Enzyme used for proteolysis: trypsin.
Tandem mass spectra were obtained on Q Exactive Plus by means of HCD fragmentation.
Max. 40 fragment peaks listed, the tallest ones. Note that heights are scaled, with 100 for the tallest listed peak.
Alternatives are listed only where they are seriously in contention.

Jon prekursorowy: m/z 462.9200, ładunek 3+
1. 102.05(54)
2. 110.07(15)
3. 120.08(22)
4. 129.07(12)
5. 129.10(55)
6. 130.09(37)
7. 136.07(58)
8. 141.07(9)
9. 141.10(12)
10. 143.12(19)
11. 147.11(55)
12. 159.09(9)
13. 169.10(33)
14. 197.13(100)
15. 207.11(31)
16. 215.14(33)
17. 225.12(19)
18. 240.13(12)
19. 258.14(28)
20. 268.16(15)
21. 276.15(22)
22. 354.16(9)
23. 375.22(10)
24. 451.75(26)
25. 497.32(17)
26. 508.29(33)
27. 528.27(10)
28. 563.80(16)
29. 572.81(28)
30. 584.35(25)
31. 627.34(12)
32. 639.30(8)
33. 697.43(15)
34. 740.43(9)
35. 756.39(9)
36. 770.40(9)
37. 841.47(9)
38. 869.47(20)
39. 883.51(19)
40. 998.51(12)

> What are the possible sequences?
ELEIQ(deam)REIVEK
Match probability: 0.95

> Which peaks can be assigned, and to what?
147.11 y1, 276.15 y2, 375.22 y3, 451.75 y7++, 508.29 y8++, 572.81 y9++, 770.40 b6, 129.10 y1-H2O, 130.09 y1-NH3, 258.14 y2-H2O, 563.80 y9-H2O++, 225.12 b2-H2O, 354.16 b3-H2O, 102.05 a1, 215.14 a2, 528.27 internal-EIQ(deam)R